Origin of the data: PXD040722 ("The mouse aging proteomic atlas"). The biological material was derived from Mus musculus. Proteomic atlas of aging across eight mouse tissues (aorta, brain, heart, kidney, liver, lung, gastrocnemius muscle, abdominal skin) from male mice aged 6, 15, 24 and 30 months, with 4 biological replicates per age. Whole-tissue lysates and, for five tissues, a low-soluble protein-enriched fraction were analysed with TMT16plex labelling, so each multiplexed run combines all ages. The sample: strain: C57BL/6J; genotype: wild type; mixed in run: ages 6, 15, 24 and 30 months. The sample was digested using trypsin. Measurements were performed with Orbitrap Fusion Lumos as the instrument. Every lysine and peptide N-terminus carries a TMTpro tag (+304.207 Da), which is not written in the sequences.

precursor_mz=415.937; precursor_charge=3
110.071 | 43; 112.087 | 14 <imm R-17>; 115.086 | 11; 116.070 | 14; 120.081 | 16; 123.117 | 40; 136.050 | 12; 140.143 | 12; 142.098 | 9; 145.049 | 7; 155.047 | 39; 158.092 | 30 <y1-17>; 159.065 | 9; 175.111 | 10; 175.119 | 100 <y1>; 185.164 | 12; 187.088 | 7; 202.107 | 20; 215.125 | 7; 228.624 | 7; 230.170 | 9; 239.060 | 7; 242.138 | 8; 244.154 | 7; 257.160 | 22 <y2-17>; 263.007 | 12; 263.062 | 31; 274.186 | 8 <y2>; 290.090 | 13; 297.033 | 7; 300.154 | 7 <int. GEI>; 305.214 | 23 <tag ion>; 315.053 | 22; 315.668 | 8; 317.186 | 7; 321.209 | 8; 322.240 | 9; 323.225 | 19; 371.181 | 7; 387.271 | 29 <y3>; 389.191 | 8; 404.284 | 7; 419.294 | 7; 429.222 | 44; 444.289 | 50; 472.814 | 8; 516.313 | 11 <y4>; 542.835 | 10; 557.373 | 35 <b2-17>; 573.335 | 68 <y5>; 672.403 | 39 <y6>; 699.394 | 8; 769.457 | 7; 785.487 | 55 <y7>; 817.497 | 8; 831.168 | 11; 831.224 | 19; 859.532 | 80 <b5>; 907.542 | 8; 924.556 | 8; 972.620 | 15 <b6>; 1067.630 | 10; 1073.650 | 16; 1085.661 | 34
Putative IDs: {"RLVGEIVR": "99%"}
Mods: only the fixed ones | Molecular formula: C49[13C]7H101N15[15N]2O14 | Cleavages seen: 7 of 7 | Precursor neutral mass: 1244.789 Da | Order not shown by the fragments: none